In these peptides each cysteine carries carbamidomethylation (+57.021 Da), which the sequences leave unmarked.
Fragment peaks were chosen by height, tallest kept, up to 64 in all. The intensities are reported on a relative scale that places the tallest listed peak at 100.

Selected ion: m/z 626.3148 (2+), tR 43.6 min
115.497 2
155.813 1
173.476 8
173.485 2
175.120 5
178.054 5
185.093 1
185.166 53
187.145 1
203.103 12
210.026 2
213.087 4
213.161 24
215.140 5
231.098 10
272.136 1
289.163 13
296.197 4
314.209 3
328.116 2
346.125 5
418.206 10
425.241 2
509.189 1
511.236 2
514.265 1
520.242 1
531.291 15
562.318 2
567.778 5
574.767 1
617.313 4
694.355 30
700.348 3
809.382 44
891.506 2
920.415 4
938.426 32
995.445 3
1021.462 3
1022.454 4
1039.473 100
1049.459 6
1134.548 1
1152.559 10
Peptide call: VLTEDYLENR
Confidence: secure
Calculated mass: 1250.6143 Da; Precursor error: +0.6 ppm; Intensity explained: 91%; Backbone bonds with an ion: 9 of 9; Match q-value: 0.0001; Protein: Uncharacterized protein (DVU_0410, Q72F08); Protein's organism: Nitratidesulfovibrio vulgaris; Neutral mass: 1250.615 Da; Order not fixed by the main ion series: none
Assignments: {"175.120": "y1 +R", "289.163": "y2 +N", "418.206": "y3 +E", "531.291": "y4 +L", "694.355": "y5 +Y", "809.382": "y6 +D", "938.426": "y7 +E", "1039.473": "y8 +T", "520.242": "y8^2+", "1152.559": "y9 +L", "213.161": "b2 +VL", "314.209": "b3 +T", "272.136": "y2-NH3", "514.265": "y4-NH3", "920.415": "y7-H2O", "1021.462": "y8-H2O", "1022.454": "y8-NH3", "511.236": "y8-H2O^2+", "1134.548": "y9-H2O", "567.778": "y9-H2O^2+", "296.197": "b3-H2O", "425.241": "b4-H2O", "185.166": "a2", "617.313": "parent-H2O^2+", "187.145": "internal-LT-CO", "203.103": "internal-TE-CO", "213.087": "internal-TE-H2O", "215.140": "internal-LT", "231.098": "internal-TE", "328.116": "internal-TED-H2O", "346.125": "internal-TED", "509.189": "internal-TEDY"}

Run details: The sample analysed here came from Nitratidesulfovibrio vulgaris str. Hildenborough. Recorded for this sample: strain: Hildenborough DSM 644; material: whole cell pellet; treatment: no sulfamethoxazole; dose: 0 µM; medium: hydrogen, acetate, sulfate; time: day 31, late stationary phase; extract: tryptic digest of crude extract. Digestion was done with trypsin. Spectra were recorded on Orbitrap Fusion using HCD fragmentation.